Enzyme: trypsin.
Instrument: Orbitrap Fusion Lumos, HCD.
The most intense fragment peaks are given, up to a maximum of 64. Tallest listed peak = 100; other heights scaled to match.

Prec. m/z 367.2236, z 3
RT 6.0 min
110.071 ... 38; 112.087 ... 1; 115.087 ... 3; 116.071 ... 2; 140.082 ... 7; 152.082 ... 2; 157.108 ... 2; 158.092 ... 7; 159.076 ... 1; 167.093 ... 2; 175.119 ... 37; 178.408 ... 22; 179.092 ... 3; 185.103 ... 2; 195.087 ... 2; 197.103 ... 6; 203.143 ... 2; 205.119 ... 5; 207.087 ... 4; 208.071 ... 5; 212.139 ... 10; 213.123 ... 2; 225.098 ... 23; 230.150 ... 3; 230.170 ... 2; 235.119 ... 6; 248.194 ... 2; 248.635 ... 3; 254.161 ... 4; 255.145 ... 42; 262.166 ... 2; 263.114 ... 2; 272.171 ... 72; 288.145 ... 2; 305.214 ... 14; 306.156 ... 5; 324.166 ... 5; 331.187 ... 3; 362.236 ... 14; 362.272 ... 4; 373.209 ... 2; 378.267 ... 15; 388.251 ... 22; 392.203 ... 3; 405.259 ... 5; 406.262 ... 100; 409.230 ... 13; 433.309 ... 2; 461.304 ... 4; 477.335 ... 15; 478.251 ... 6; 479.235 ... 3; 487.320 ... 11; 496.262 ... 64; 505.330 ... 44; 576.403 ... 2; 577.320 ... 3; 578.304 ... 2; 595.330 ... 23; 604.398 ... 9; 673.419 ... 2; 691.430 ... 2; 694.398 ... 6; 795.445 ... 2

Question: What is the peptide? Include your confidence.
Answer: (tmtpro)-TVVSHPR [99%]

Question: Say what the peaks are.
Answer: immonium H at 110.07, immonium R-NH3 at 112.09, y1-H2O at 157.11, y1-NH3 at 158.09, y1 at 175.12, int(SH-CO) at 197.10, y3 2+ at 205.12, int(SH-H2O) at 207.09, int(SH) at 225.10, int(HP) at 235.12, y4 2+ at 248.64, y2-H2O at 254.16, y2-NH3 at 255.15, y2 at 272.17, cleaved tag at 305.21, int(VSH-H2O) at 306.16, int(VSH) at 324.17, a1 at 378.27, y3-NH3 at 392.20, b1 at 406.26, y3 at 409.23, a2 at 477.34, y4-H2O at 478.25, y4-NH3 at 479.24, b2-H2O at 487.32, y4 at 496.26, b2 at 505.33, a3 at 576.40, y5-H2O at 577.32, y5-NH3 at 578.30, y5 at 595.33, b3 at 604.40, b4-H2O at 673.42, b4 at 691.43, y6 at 694.40

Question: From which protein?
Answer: Clustered mitochondria protein homolog (CLUH, O75153), residues 510 to 516.